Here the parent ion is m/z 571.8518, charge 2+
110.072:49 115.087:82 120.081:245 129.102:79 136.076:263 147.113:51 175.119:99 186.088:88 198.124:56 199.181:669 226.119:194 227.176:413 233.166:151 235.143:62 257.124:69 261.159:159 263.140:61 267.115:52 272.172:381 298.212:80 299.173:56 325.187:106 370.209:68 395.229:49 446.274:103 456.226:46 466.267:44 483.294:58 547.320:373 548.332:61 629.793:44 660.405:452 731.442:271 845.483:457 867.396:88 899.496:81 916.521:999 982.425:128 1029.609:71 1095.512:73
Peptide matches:
* LLANALTSALR	high
Modifications: none
Elemental formula: C50H91N15O15
Precursor mass error: +6.2 ppm
Matched intensity: 65%
Cleavages seen: 8 of 10
Cleavage: one end was not made by the enzyme
Peak labels: 916.52 -> y9 | 199.18 -> a2 | 845.48 -> y8 | 660.41 -> y6 | 227.18 -> b2 | 547.32 -> y5 | 731.44 -> y7 | 446.27 -> y4 | 175.12 -> y1 | 186.09 -> AN internal | 899.50 -> y9-NH3 | 298.21 -> b3 | 1029.61 -> y10 | 257.12 -> ANA internal | 370.21 -> LANA internal | 483.29 -> b5 | 299.17 -> LAN internal | 395.23 -> b4-NH3 | 466.27 -> b5-NH3

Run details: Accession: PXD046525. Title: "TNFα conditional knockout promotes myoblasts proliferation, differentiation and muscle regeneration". Species of origin: Mus musculus. Sample conditions: material: primary myoblasts; genotype: floxed control (Tnf flox); time: 2 days differentiation; extract: cytoplasmic protein fraction. For digestion, trypsin was used. Data were collected with HCD fragmentation on Orbitrap Exploris 480.